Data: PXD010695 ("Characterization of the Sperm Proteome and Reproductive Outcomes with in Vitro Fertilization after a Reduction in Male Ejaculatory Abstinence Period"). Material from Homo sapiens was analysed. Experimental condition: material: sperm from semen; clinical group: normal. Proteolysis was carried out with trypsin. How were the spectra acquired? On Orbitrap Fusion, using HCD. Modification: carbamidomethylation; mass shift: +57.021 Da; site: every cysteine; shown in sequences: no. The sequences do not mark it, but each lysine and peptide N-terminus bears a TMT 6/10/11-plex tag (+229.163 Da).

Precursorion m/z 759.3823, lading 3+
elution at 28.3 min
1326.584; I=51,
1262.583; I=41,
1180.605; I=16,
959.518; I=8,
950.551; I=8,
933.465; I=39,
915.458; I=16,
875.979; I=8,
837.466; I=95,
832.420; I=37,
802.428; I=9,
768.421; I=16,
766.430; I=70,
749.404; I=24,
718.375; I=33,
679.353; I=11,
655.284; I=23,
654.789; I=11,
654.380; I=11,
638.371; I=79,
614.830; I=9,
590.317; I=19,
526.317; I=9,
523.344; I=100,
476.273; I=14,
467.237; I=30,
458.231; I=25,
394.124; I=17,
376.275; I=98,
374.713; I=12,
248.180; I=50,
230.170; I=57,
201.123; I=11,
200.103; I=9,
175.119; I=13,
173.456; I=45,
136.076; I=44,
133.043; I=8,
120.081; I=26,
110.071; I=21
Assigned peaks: immonium F (120.08); immonium Y (136.08); int. AQ (200.10); intact tag (230.17); y_4-H2O++ (374.71); y_1+ (376.28); int. YDD (394.12); b_2+ (476.27); y_2+ (523.34); b_3-CH4SO+ (526.32); b_3+ (590.32); y_3+ (638.37); b_4-CH4SO+ (654.38); b_4+ (718.38); y_4-NH3+ (749.40); y_4+ (766.43); b_5-CH4SO+ (768.42); b_5+ (832.42); y_5+ (837.47); b_6-H2O+ (915.46); b_6+ (933.47); y_6+ (950.55); y_8+ (1180.61); b_9-CH4SO+ (1262.58); b_9+ (1326.58)
ID: M[+15.9949]VNQNTYDDIAQDFK - 0.99
Formula: C93[13C]8H156N22[15N]2O33S
Calculated mass: 2275.1196 Da
Precursor mass error: +2.4 ppm
Intensity explained: 77%
Backbone bonds with an ion: 12 of 14
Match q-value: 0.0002
Order taken from the database: M1-V2